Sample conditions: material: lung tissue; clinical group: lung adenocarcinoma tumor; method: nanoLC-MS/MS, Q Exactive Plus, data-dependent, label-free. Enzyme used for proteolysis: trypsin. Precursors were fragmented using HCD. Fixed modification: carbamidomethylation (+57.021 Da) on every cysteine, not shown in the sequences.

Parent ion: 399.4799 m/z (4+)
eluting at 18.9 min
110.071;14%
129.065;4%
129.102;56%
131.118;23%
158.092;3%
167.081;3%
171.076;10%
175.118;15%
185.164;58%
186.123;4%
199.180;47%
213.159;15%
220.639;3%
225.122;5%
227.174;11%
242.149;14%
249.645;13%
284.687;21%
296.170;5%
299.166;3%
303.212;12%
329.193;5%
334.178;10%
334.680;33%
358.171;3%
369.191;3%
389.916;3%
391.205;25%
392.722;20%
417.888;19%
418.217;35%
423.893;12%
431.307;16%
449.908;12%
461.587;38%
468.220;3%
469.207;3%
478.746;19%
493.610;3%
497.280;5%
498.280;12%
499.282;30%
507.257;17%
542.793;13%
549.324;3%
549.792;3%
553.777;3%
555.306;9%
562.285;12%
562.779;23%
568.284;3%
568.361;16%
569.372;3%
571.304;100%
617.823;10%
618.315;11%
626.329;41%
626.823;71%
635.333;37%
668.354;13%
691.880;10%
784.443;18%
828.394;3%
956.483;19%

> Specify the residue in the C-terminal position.
Residue: lysine (K).

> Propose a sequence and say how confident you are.
VLLQGKGDSEHKRK
Confidence: 0.99

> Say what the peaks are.
110.07 is imm H | 129.10 is y1-H2O | 185.16 is a2 | 186.12 is internal-GK | 199.18 is internal-LL-CO | 213.16 is b2 | 227.17 is internal-LL | 242.15 is internal-LQ | 284.69 is y4^2 | 303.21 is y2 | 358.17 is internal-GKGD | 392.72 is y6^2 | 423.89 is y11^3 | 431.31 is y3 | 461.59 is y12^3 | 478.75 is y8^2 | 499.28 is y13^3 | 542.79 is y9^2 | 568.36 is y4 | 571.30 is y10^2 | 626.33 is y11-H2O^2 | 626.82 is y11-NH3^2 | 635.33 is y11^2 | 691.88 is y12^2 | 784.44 is y6 | 956.48 is y8

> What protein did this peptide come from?
Myosin-9 (MYH9, P35579), residues 1235 to 1248.

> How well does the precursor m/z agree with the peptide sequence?
Theoretical m/z = 399.4810, thus error = -2.9 ppm.

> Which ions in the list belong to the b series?
b2.

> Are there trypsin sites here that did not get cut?
The peptide has 3, after K6, K12 and R13.